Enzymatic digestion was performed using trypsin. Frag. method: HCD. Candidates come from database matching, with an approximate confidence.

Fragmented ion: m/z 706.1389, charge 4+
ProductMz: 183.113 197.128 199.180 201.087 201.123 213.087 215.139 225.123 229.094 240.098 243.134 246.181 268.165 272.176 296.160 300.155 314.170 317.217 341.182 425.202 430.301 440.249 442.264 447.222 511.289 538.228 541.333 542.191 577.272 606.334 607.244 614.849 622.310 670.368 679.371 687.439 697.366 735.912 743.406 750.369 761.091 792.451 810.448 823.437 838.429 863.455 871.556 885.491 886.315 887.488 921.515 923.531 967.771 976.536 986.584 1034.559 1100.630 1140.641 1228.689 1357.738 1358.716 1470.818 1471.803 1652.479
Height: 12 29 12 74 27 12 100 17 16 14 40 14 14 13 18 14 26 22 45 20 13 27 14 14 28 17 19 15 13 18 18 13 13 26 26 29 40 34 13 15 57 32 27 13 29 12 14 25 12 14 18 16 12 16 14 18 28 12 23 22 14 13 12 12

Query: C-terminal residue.
Lysine (K).

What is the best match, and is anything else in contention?
ELAEVPDKVAWILEQNDAIKEIAVK [very strong, 99%]

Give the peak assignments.
197.128	int VP
201.087	int AE
213.087	int PD
215.139	a2+
225.123	b2-H2O+
243.134	b2+
246.181	y2+
296.160	b3-H2O+
300.155	int AEV
314.170	b3+
317.217	y3+
341.182	int PDK
425.202	b4-H2O+
430.301	y4+
440.249	int VPDK
442.264	int AIKE
511.289	int PDKVA
541.333	y5-H2O+
606.334	y11-NH3++
614.849	y11++
670.368	y12-H2O++
679.371	y12++
687.439	y6+
697.366	int PDKVAW
735.912	y13++
792.451	y14++
871.556	y8+
885.491	y15++
986.584	y9+
1034.559	b10-H2O+
1100.630	y10+
1140.641	y20++
1228.689	y11+
1357.738	y12+
1470.818	y13+

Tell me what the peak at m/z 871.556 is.
m/z 871.556: y8+, the last 8 residues (AIKEIAVK), charge 1+.

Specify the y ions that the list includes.
y2, y3, y4, y6, y8, y9, y10, y11, y12, y13, y14, y15 and y20.

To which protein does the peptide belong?
Glutamine--fructose-6-phosphate aminotransferase [isomerizing] (glmS, Q8KG38), residues 442 to 466.